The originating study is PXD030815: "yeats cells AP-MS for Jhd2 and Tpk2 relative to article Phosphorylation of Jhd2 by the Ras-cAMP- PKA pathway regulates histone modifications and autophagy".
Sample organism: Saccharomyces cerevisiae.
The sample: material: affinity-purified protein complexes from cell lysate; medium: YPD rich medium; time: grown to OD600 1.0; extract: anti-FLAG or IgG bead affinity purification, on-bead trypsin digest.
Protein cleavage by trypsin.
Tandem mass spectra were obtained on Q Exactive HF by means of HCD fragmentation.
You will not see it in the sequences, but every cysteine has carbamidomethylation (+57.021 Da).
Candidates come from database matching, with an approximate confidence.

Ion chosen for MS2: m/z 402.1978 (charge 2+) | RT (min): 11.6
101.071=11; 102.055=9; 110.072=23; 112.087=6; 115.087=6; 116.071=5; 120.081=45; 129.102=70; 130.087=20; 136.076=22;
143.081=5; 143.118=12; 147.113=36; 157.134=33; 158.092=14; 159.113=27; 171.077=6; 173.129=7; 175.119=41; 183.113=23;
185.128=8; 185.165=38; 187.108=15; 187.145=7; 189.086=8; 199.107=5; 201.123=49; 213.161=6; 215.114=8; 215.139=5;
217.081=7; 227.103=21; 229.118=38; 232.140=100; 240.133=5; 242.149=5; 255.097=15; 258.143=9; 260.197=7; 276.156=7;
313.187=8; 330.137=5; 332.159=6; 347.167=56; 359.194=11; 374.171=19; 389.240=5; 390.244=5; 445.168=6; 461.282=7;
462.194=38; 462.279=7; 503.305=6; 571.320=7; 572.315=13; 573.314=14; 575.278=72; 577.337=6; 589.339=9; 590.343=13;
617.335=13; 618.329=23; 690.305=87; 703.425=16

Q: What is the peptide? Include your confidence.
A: IDIDDGR (confidence 0.99)

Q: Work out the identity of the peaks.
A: immonium R-NH3 112.087 | y1-NH3 158.092 | y1 175.119 | a2 201.123 | y2-NH3 215.114 | b2 229.118 | y2 232.140 | y3-NH3 330.137 | y3 347.167 | y4-NH3 445.168 | y4 462.194 | y5 575.278 | y6 690.305

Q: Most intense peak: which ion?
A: The ion at m/z 232.140 is y2, corresponding to the last 2 residues (GR), charge 1+.

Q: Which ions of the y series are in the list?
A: y1, y2, y3, y4, y5 and y6.